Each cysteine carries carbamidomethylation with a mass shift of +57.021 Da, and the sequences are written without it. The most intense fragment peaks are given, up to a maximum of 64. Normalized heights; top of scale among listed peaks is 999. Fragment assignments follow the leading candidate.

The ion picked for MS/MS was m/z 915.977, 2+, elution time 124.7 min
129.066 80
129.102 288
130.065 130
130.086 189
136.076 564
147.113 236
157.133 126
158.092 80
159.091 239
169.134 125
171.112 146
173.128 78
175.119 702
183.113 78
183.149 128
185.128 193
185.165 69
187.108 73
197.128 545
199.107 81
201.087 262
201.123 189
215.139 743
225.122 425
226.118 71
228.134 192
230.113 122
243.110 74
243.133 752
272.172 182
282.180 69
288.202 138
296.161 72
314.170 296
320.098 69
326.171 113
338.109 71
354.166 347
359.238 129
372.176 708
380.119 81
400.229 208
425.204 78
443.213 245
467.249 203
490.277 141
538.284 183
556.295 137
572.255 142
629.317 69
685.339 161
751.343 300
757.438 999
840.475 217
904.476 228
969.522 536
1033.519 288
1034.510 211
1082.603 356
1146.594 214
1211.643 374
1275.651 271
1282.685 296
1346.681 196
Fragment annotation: 157.133 = LA-CO internal; 158.092 = y1-NH3; 171.112 = GL internal; 175.119 = y1; 185.128 = LA internal; 201.087 = AE internal; 215.139 = a2; 225.122 = b2-H2O; 243.133 = b2; 288.202 = y2; 296.161 = ELA-H2O internal; 314.170 = ELA internal; 354.166 = b3-H2O; 359.238 = y3; 372.176 = b3; 443.213 = ELAE internal; 467.249 = b4-H2O; 490.277 = y4; 538.284 = b5-H2O; 556.295 = b5; 629.317 = y11-H2O^2+; 685.339 = b6; 757.438 = y7; 840.475 = y8-CH4SO; 904.476 = y8; 969.522 = y9-CH4SO; 1033.519 = y9; 1082.603 = y10-CH4SO; 1146.594 = y10; 1211.643 = y11-CH4SO; 1275.651 = y11; 1282.685 = y12-CH4SO; 1346.681 = y12
Ranked matches: {"EIELAEIEM[+15.9949]PGLMAIR": "90%"}
Modifications: oxidation on M9; Chemical formula: C79H135N19O26S2; Intensity explained: 67%; Bonds covered: 12 of 15; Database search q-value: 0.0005; Observed mass: 1829.939 Da; Order not fixed by the main ion series: E1-I2, P10-L12

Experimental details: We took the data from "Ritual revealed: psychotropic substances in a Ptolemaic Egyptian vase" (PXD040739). Recorded for this sample: material: archaeological vase residue (pulverized pottery); extract: SDS digest with trypsin (S-Trap). Cleaved with trypsin. These are HCD spectra acquired on Q Exactive Plus.